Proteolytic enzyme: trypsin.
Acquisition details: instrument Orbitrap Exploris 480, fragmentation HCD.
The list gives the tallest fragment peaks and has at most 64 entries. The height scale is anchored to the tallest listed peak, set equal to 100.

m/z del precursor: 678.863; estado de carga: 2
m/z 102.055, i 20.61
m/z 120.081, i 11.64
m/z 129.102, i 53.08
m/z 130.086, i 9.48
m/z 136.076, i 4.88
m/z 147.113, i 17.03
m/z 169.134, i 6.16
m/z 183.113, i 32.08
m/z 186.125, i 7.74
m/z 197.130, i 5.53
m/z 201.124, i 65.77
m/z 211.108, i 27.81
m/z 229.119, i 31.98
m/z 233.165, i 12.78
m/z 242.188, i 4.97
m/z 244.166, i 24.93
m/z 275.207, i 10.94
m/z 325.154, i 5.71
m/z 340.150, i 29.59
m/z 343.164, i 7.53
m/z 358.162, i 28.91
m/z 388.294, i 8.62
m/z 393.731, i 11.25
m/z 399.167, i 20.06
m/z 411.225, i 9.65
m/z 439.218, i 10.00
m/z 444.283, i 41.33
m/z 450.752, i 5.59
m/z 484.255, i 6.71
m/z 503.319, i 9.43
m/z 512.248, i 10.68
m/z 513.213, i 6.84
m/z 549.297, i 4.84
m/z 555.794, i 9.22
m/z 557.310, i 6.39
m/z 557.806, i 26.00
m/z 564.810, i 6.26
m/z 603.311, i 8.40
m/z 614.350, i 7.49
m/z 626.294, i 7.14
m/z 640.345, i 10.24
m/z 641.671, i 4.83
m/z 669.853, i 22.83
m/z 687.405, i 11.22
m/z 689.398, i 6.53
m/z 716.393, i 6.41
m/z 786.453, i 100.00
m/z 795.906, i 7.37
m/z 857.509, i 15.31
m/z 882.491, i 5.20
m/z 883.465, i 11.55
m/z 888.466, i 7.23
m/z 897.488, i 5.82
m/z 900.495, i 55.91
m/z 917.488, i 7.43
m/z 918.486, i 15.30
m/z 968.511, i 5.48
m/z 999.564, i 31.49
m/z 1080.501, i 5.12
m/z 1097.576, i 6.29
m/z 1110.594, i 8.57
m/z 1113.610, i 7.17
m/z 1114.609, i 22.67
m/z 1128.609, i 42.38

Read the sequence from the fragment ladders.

Precursor: m/z 678.863; charge: 2+; neutral mass: 1355.711 Da.

Beginning at water plus a proton (19.018), read the y ions from the C-terminus:
y1 147.113: +128.095 = K
y2 275.207: +128.094 = K
y3 388.294: +113.087 = L/I
y4 503.319: +115.025 = D
y5 689.398: +186.079 = W
y6 786.453: +97.055 = P
y7 900.495: +114.042 = N
y8 999.564: +99.069 = V
y9 1128.609: +129.045 = E
Remaining mass between the last y ion and MH+: 228.11 = possibly D + L/I, or E + V, or M + P (order not shown)

b series | from N-terminus | start H+ (1.007):
b2 229.119: +228.112 = possibly D + L/I, or E + V, or M + P (order not shown)
b3 358.162: +129.043 = E

From these steps alone: [gap 228.112]EVNPWDLKK. Mass does not tell L from I, so L stands for either.

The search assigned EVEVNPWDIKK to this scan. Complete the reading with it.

228.112 Da is EV, whose residues add up to 228.111.
The whole peptide comes to 1355.709 Da, against 1355.711 measured.

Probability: 0.99
Identified fragments: 102.055 is a1+, 129.102 is y1-H2O+, 130.086 is y1-NH3+, 147.113 is y1+, 201.124 is a2+, 211.108 is b2-H2O+, 229.119 is b2+, 242.188 is int IK, 275.207 is y2+, 325.154 is int EVN-H2O, 340.150 is b3-H2O+, 343.164 is int EVN, 358.162 is b3+, 388.294 is y3+, 393.731 is y6++, 399.167 is int PWD, 439.218 is b4-H2O+, 450.752 is y7++, 503.319 is y4+, 512.248 is int PWDI, 513.213 is int NPWD, 555.794 is y9-H2O++, 564.810 is y9++, 640.345 is int PWDIK, 669.853 is precursor-H2O++, 689.398 is y5+, 786.453 is y6+, 882.491 is y7-H2O+, 883.465 is y7-NH3+, 900.495 is y7+, 999.564 is y8+, 1110.594 is y9-H2O+, 1128.609 is y9+